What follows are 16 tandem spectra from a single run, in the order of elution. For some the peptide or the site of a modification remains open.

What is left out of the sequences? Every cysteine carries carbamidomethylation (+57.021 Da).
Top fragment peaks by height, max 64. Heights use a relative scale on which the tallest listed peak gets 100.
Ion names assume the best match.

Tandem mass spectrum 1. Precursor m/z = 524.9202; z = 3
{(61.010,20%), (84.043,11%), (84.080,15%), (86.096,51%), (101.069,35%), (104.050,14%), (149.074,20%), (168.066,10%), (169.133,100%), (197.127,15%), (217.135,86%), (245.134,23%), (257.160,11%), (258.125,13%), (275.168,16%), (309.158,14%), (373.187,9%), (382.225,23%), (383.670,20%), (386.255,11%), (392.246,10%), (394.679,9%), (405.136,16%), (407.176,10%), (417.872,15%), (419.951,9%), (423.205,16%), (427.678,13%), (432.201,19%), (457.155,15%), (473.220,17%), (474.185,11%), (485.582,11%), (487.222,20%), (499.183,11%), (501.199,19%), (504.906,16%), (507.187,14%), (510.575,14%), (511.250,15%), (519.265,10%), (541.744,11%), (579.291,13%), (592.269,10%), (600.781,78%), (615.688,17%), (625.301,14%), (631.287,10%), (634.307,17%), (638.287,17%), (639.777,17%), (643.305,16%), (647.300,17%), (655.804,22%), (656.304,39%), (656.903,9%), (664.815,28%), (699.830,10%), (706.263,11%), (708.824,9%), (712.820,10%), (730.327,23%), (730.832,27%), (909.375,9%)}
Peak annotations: no ion series assigned
Possible peptides: no peptide assigned
Neutral mass: 1571.739 Da

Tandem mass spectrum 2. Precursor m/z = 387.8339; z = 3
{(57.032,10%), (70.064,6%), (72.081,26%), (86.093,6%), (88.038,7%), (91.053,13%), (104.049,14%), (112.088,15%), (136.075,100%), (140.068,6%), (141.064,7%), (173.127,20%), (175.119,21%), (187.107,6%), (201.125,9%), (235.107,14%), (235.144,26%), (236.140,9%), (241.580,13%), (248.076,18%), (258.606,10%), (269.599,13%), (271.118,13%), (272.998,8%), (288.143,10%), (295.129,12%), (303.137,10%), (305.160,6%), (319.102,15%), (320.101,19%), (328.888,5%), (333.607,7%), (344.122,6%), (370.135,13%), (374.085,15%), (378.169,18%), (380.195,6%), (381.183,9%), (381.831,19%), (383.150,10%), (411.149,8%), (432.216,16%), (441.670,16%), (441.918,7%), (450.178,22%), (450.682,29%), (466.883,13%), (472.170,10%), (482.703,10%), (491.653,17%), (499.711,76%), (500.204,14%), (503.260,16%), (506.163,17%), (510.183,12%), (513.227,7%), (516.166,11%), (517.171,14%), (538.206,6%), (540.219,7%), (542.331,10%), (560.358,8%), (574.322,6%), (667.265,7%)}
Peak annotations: 175.119: y1 +R; 432.216: y3 +QE; 503.260: y4 +A; 450.178: y8(2+); 499.711: y9(2+) +V; 320.101: y5-NH3(2+); 441.670: y8-NH3(2+); 235.144: a2; 381.831: precursor-H2O(3+); 72.081: imm V; 136.075: imm Y
Possible peptides:
1) YVGSVDAQER with a calcium ion in place of two protons (+37.947 Da); the site is not settled (0.90)
Neutral mass: 1160.480 Da

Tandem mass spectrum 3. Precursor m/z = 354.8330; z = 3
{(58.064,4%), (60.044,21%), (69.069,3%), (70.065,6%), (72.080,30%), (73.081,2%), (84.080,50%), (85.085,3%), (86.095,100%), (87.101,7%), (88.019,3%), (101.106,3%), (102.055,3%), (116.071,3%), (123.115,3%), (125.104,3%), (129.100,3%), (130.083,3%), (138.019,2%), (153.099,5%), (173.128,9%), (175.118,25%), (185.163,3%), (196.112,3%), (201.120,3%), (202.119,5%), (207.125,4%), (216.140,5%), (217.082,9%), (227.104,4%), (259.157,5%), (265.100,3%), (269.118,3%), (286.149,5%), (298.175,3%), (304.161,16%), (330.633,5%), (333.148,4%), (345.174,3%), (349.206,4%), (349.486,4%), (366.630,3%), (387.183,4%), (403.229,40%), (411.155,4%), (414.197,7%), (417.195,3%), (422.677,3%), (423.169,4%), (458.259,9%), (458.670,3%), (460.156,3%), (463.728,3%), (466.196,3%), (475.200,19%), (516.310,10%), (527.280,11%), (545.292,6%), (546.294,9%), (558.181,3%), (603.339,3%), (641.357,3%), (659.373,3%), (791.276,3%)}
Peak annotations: no ion series assigned
Possible peptides: no peptide assigned
Neutral mass: 1061.477 Da

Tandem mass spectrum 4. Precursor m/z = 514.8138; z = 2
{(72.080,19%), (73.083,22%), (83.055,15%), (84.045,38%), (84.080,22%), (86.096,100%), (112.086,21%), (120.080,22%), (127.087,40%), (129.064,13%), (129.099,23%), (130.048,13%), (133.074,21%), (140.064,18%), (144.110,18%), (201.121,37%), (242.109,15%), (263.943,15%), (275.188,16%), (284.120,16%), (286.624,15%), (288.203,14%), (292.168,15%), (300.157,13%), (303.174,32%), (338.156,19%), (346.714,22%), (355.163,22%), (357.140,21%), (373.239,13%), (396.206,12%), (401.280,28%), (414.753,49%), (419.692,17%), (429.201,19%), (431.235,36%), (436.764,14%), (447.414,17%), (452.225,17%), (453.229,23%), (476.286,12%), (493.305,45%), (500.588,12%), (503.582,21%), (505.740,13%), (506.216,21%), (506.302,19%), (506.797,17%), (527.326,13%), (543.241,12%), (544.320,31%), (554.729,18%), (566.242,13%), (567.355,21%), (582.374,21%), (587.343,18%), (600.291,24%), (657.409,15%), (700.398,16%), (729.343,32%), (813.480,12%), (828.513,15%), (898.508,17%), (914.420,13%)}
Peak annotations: 303.174: y2 +QR; 431.235: y3 +Q; 544.320: y4 +L; 657.409: y5 +L; 828.513: y6 +K[Carbamyl]; 414.753: y6(2+); 201.121: b2 +IS; 898.508: y7-NH3; 506.302: precursor-NH3(2+); 84.045: imm Q-NH3; 86.096: imm L/I; 112.086: imm R-NH3
Possible peptides:
1) ISK[Carbamyl]LLQQR (0.90)
Modifications: carbamylation on K3 | Formula: C44H81N15O13 | Precursor error: -0.8 ppm | Bond coverage: 5 of 7 | Neutral mass: 1027.613 Da

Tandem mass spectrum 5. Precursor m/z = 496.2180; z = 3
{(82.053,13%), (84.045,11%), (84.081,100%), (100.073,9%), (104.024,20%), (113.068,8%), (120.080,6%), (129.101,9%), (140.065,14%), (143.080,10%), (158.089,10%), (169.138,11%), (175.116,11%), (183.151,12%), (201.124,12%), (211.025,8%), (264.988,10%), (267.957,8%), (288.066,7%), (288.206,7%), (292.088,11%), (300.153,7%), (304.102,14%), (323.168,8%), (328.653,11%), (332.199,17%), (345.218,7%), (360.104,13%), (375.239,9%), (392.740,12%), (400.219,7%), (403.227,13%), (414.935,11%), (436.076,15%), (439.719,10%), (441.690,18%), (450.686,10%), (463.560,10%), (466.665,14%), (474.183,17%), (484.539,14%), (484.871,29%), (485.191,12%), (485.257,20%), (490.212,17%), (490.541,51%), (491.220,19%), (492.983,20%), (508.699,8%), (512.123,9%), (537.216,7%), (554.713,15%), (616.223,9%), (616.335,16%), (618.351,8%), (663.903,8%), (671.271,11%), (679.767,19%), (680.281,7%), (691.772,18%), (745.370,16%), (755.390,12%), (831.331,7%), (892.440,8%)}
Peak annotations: no ion series assigned
Possible peptides: no reliable match
Neutral mass: 1485.632 Da

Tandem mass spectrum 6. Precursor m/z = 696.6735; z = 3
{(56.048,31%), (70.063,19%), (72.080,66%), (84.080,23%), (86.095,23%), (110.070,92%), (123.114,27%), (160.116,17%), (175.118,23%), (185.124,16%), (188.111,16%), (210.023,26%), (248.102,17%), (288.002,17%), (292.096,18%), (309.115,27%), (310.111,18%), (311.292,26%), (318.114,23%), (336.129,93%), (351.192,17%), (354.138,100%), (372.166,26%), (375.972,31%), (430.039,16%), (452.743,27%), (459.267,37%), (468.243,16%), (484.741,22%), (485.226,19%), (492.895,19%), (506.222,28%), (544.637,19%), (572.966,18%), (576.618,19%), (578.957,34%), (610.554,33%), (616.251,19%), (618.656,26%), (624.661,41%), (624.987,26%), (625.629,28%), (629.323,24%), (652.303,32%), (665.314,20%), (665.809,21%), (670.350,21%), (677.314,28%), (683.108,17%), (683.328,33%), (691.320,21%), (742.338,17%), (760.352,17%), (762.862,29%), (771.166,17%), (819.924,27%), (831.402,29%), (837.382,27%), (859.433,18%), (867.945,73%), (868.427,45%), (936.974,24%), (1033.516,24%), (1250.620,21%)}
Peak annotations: 175.118: y1 +R; 459.267: y5; 760.352: y8 +EGN[Deamidated]; 831.402: y9 +A; 762.862: y16(2+); 867.945: y18(2+) +PI; 578.957: y18(3+); 354.138: b3 +SEH; 1033.516: b10; 629.323: b12(2+) +SH; 742.338: y8-H2O; 372.166: y8-NH3(2+); 1250.620: y13-NH3; 859.433: y18-NH3(2+); 336.129: b3-H2O; 468.243: internal PIGEA; 70.063: imm P; 72.080: imm V; 86.095: imm L/I; 110.070: imm H
Possible peptides:
1) SEHPIGEAIVSHAEGN[Deamidated]GVAGR (0.70)
Neutral mass: 2086.999 Da

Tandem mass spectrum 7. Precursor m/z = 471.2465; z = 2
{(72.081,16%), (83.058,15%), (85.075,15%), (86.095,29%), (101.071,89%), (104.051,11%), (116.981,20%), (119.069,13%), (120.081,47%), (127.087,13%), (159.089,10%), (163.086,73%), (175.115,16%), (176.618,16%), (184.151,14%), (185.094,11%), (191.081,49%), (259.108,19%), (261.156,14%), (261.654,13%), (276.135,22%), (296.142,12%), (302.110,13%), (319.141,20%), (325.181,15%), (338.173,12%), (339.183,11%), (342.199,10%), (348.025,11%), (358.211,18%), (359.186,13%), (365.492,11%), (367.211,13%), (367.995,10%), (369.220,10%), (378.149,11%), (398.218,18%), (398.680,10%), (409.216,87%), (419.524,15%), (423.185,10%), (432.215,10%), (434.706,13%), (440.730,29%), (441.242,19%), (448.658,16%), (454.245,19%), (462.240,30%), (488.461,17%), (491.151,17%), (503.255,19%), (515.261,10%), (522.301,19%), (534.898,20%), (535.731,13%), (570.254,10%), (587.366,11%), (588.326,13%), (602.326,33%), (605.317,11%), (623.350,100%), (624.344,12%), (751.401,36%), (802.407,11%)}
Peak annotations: 409.216: y3 +AYR; 522.301: y4 +I; 261.654: y4(2+); 623.350: y5 +T; 751.401: y6 +Q; 191.081: b1 +[Carbamyl]-F; 319.141: b2 +Q; 302.110: b2-NH3; 515.261: b4-H2O; 163.086: a1; 462.240: precursor-H2O(2+); 86.095: imm L/I; 101.071: imm Q; 120.081: imm F
Possible peptides:
1) [Carbamyl]-FQTIAYR (0.85)
Modifications: carbamylation on the N-terminus | Formula: C43H64N12O12 | Precursor error: +1.9 ppm | Bond coverage: 4 of 6 | Neutral mass: 940.478 Da

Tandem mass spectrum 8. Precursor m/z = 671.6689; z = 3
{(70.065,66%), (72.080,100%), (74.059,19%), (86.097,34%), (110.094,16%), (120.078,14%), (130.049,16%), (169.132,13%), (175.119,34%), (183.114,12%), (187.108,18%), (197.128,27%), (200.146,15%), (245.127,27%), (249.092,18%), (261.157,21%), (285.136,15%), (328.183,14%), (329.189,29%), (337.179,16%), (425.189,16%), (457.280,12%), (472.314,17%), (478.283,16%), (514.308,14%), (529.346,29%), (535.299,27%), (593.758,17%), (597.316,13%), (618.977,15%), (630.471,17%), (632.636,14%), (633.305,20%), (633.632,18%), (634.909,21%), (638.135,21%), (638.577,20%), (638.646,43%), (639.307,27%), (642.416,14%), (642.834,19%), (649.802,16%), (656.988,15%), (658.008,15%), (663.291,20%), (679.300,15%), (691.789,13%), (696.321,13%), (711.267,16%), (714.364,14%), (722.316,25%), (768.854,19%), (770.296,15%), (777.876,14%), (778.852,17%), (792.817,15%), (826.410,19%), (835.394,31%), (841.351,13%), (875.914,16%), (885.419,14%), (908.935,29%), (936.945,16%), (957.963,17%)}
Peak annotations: 175.119: y1 +R; 337.179: y6(2+); 722.316: y14(2+); 778.852: y15(2+) +L; 835.394: y16(2+) +L; 908.935: y17(2+) +F; 638.646: y18(3+) +P; 197.128: b2 +VP; 457.280: b4 +FL; 328.183: y6-H2O(2+); 826.410: y16-H2O(2+); 169.132: a2; 70.065: imm P; 72.080: imm V; 74.059: imm T; 86.097: imm L/I; 120.078: imm F
Possible peptides:
1) VPFLLSGTDETGTVDGQVR + a sodium ion in place of a proton (+21.982 Da) (site open) (0.25)
Neutral mass: 2011.985 Da

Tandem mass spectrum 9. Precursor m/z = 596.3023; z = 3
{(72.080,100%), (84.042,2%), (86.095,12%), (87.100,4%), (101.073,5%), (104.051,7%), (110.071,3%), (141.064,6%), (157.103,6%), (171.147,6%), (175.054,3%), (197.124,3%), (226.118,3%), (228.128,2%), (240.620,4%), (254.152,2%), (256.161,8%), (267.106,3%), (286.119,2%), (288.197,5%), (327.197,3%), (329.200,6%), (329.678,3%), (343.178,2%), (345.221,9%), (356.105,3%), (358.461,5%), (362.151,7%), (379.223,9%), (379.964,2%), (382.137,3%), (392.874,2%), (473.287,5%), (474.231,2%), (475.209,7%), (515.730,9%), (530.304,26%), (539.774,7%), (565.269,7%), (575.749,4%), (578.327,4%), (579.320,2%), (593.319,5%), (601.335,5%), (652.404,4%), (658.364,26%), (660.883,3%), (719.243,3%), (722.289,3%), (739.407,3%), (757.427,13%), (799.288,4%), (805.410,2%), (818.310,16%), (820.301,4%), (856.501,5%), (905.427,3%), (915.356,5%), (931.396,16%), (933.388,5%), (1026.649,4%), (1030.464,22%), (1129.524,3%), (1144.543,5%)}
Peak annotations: 345.221: y3 +GLR; 473.287: y5 +GA; 530.304: y6 +G; 601.335: y7 +A; 658.364: y8 +G; 757.427: y9 +V; 379.223: y9(2+); 856.501: y10 +V; 660.883: y14(2+); 175.054: b1 +[Carbamyl]-M; 719.243: b5; 818.310: b6 +V; 931.396: b7 +I; 1030.464: b8 +V; 515.730: b8(2+); 1129.524: b9 +V; 565.269: b9(2+); 267.106: internal EH; 382.137: internal EHD; 72.080: imm V; 86.095: imm L/I; 104.051: imm M; 110.071: imm H
Possible peptides:
1) [Carbamyl]-MYEHDVIVVGAGGAGLR (0.80)
Neutral mass: 1785.885 Da

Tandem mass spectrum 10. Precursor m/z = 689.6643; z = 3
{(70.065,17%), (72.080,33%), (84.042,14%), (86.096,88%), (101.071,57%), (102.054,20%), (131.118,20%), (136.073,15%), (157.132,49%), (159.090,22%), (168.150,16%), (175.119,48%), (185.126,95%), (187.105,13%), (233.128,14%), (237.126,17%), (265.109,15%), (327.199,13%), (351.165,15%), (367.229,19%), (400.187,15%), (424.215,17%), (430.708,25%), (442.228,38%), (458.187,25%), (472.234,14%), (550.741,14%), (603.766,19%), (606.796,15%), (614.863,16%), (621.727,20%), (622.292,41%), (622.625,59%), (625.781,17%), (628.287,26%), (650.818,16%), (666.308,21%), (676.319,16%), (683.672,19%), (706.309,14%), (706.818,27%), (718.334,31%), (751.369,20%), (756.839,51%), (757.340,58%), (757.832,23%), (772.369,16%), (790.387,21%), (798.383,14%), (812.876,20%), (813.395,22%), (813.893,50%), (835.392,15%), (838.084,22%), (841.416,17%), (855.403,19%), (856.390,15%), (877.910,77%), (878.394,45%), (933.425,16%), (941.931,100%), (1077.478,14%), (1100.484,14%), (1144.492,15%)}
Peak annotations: no ion series assigned
Possible peptides: not identified
Neutral mass: 2065.971 Da

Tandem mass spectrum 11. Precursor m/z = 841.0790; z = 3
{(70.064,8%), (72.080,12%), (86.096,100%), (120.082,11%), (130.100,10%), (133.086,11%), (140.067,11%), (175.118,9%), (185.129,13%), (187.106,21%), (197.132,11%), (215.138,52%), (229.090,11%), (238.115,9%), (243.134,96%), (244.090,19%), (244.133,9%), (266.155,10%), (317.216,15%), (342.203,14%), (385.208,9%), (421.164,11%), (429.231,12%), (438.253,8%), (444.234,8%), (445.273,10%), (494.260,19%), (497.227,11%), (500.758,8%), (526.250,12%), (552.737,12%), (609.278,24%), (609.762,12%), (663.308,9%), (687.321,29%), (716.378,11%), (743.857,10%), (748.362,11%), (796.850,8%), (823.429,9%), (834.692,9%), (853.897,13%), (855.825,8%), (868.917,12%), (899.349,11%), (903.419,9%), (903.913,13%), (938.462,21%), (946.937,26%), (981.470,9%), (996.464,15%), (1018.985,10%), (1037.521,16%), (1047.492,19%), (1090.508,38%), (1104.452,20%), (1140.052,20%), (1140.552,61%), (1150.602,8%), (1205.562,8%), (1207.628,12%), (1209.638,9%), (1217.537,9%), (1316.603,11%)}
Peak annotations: 175.118: y1 +R; 526.250: y4 +LSE[Cation:Na]; 903.419: y15(2+); 946.937: y16(2+) +S; 996.464: y17(2+) +V; 1090.508: y19(2+) +ST; 1140.052: y20(2+) +V; 243.134: b2 +LE; 342.203: b3 +V; 429.231: b4 +S; 716.378: b7 +TVS; 215.138: a2; 187.106: internal VS; 229.090: internal NN; 72.080: imm V; 86.096: imm L/I; 120.082: imm F; 903.913: y15(2+)+i
Possible peptides:
1) LEVSTVSTLFVNNDYGQQLSER with a sodium ion in place of a proton (+21.982 Da) (unlocalised) (0.40)
Neutral mass: 2520.215 Da

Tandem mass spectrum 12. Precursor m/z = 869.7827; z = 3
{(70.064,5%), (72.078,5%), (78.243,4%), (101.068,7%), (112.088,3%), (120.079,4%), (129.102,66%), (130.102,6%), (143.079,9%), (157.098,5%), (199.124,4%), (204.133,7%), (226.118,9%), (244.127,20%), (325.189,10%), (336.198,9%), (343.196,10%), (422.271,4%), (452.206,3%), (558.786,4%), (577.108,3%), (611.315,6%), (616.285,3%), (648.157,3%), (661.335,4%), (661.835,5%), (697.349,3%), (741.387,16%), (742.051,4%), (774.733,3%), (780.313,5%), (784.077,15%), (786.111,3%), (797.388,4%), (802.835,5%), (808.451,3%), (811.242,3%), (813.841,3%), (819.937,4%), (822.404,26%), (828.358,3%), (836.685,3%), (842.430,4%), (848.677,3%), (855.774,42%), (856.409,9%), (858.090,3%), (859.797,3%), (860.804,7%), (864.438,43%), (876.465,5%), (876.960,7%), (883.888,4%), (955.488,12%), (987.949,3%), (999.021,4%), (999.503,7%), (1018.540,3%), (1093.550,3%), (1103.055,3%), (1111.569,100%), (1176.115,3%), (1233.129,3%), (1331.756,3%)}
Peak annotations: 336.198: y6(2+); 661.335: y11(2+); 819.937: y14(2+) +FGI; 876.465: y15(2+) +L; 955.488: y17(2+) +GT; 999.021: y18(2+) +S; 1111.569: y20(2+) +PQ; 784.077: y21(3+) +K; 1233.129: y22(2+) +D; 143.079: b1 +[Carbamyl]-V; 611.315: b5; 856.409: b8 +SGT; 558.786: b10(2+) +LF; 1103.055: y20-NH3(2+); 822.404: b15-NH3(2+); 226.118: internal SVG-H2O; 244.127: internal SVG; 70.064: imm P; 72.078: imm V; 112.088: imm R-NH3; 120.079: imm F; 661.835: y11(2+)+i; 876.960: y15(2+)+i
Possible peptides:
1) [Carbamyl]-VDKPQSGTLFGIPYNFERPSVGR (0.30)
Neutral mass: 2606.326 Da

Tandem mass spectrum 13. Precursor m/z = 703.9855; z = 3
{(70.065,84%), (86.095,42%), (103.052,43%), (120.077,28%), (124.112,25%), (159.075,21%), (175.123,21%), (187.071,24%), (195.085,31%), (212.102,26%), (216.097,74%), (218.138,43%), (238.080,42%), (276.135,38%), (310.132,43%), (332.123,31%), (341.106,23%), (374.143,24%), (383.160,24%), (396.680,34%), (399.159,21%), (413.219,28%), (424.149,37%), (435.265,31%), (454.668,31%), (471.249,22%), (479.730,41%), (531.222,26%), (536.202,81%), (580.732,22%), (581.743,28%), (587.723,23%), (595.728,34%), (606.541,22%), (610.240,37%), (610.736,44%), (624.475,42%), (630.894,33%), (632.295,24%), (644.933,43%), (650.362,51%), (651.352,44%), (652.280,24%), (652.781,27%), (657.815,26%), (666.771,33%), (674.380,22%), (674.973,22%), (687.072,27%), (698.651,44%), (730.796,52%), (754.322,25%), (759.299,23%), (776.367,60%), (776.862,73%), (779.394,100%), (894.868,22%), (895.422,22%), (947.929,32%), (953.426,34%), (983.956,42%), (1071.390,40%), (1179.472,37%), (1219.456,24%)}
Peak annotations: 435.265: y3 +LFR; 218.138: y3(2+); 650.362: y6 +GGT; 779.394: y7 +E; 776.367: y13(2+); 947.929: y16(2+) +DLD; 674.973: y18(3+) +GA; 216.097: b3 +SGA; 1071.390: b10; 70.065: imm P; 86.095: imm L/I; 776.862: y13(2+)+i
Possible peptides:
1) SGADLDPVDYFIEGGTLFR plus a calcium ion in place of two protons (+37.947 Da), site not determined (0.40)
Neutral mass: 2108.935 Da

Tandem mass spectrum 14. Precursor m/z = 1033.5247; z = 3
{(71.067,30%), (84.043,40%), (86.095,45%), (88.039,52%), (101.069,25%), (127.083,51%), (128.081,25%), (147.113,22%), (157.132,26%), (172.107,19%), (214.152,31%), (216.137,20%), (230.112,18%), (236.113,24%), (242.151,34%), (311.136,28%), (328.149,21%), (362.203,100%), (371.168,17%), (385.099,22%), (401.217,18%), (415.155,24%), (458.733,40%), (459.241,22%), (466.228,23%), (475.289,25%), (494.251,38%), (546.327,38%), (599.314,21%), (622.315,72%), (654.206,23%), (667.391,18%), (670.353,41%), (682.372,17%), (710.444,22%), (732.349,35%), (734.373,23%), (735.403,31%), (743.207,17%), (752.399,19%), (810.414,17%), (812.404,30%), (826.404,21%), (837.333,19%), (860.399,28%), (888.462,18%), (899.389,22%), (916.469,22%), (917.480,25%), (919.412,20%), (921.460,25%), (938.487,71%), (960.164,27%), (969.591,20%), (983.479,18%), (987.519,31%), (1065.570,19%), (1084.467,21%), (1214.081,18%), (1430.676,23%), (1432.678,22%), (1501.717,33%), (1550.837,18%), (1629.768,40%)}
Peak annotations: no ion series assigned
Possible peptides: none found
Neutral mass: 3097.552 Da

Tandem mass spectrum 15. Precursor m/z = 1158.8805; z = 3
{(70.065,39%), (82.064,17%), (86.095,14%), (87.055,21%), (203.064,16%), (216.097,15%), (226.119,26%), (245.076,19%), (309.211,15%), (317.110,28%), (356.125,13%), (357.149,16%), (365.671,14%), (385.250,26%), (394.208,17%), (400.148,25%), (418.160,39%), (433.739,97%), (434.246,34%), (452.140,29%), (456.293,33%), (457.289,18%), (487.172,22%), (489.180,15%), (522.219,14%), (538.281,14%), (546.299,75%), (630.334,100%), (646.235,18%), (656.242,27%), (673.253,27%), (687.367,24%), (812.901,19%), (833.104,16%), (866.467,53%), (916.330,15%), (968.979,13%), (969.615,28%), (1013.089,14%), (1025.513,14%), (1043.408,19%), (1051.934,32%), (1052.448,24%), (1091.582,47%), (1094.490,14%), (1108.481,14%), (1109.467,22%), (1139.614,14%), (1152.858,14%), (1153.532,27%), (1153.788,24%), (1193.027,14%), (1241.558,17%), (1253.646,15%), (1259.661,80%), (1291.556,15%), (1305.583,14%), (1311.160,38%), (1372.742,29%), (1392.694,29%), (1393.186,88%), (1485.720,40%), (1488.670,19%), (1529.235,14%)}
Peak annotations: 385.250: y3 +PLR; 456.293: y4 +A; 866.467: y8; 433.739: y8(2+); 1091.582: y10 +PQ; 546.299: y10(2+); 1259.661: y12 +PA; 630.334: y12(2+); 1372.742: y13 +L; 968.979: y18(2+); 1025.513: y19(2+) +L; 1253.646: y23(2+); 1311.160: y24(2+) +D; 1392.694: y25(2+) +Y; 1485.720: y26(2+) +W; 1529.235: y27(2+) +S; 203.064: b2 +SD; 317.110: b3 +N; 418.160: b4 +T; 400.148: b4-H2O; 487.172: b5-H2O; 673.253: b6-H2O; 1152.858: precursor-H2O(3+); 216.097: internal NT; 226.119: internal PQ; 394.208: internal PAPQ; 70.065: imm P; 86.095: imm L/I; 87.055: imm N; 1393.186: y25(2+)+i
Possible peptides:
1) SDNTSWYDDDILLEALNDLPAPQPPTDAPLR, carrying a sodium ion in place of a proton (+21.982 Da) at an undetermined site (0.90)
Neutral mass: 3473.620 Da

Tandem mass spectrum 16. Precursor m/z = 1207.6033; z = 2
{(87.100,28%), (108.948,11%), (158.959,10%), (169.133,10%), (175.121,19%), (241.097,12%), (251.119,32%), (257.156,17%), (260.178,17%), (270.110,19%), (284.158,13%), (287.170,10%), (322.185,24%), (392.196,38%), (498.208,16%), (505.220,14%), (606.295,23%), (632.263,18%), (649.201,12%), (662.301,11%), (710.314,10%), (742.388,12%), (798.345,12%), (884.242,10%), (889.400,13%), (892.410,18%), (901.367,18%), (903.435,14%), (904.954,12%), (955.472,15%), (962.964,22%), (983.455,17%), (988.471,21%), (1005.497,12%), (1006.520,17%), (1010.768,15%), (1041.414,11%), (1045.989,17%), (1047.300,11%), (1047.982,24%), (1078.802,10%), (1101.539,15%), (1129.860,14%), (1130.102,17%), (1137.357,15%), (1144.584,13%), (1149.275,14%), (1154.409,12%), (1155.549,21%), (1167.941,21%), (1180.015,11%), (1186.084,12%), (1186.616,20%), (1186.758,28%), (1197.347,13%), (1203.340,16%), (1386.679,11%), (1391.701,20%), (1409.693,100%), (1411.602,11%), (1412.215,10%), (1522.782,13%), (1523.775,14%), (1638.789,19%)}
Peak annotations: 175.121: y1 +R; 322.185: y2 +F; 742.388: y6; 1409.693: y12; 1522.782: y13 +L; 904.954: y15(2+) +DK[Carbamyl]; 392.196: b3 +FML; 606.295: b5 +VD; 892.410: b7 +DK[Carbamyl]; 1005.497: b8 +L; 1391.701: y12-H2O; 988.471: b8-NH3; 251.119: a2; 1523.775: y13+i
Possible peptides:
1) FMLVDDK[Carbamyl]LPELDNVASYVFR (0.35)
Neutral mass: 2413.192 Da

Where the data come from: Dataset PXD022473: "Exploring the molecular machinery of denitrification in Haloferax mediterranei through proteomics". Sample source (organism): Haloferax mediterranei ATCC 33500. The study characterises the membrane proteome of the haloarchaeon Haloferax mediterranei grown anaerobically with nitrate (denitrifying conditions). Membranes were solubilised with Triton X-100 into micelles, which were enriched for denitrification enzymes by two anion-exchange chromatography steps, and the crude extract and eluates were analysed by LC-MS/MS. Digestion: trypsin. The peptide ions were fragmented by CID.